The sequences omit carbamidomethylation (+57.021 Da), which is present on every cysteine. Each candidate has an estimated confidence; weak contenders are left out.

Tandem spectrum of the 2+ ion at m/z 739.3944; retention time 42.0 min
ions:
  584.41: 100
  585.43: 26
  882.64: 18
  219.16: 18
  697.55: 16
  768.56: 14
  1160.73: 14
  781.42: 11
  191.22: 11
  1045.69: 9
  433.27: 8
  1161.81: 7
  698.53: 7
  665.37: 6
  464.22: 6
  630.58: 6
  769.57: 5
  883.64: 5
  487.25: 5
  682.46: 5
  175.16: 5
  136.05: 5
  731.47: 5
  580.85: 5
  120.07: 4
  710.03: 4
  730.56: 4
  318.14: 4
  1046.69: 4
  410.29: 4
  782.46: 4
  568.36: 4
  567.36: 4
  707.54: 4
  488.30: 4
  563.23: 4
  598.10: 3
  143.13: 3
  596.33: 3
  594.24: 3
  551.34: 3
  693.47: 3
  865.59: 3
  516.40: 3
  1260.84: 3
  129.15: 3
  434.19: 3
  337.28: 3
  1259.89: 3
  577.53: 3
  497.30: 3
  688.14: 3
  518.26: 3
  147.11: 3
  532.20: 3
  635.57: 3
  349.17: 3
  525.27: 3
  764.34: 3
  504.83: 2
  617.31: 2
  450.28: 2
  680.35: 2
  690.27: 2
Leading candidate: AFVDYNAIPPSKR 0.99
Molecular formula: C68H104N18O19 | Monoisotopic mass: 1476.7725 Da | Precursor error: +1.2 ppm | Share of listed intensity explained: 75% | Backbone bonds with an ion: 9 of 12 | From protein: Peptidase M16, alpha subunit, putative (TGME49_202680, S8GED8) | Position in protein: 331-343 | Order not fixed by the main ion series: A1-F2, P10-K12
Annotation: y5 (584.41) | y5 isotope (585.43) | y8 (882.64) | b2 (219.16) | y6 (697.55) | y7 (768.56) | y10 (1160.73) | b7 (781.42) | a2 (191.22) | y9 (1045.69) | b4 (433.27) | y10 isotope (1161.81) | y6 isotope (698.53) | y7 isotope (769.57) | y8 isotope (883.64) | y4 (487.25) | y1 (175.16) | imm Y (136.05) | y10++ (580.85) | imm F (120.07) | parent-H2O++ (730.56) | b3 (318.14) | y9 isotope (1046.69) | b7 isotope (782.46) | a5 (568.36) | y5-NH3 (567.36) | b5 (596.33) | y8-NH3 (865.59) | b4 isotope (434.19) | y11 (1259.89) | b7-NH3 (764.34)

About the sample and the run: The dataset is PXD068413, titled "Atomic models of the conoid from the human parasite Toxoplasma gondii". The sample comes from Toxoplasma gondii. Protease for the digest: trypsin. Recorded on Orbitrap Eclipse. Fragments were measured at unit resolution, so match them within 0.5 m/z.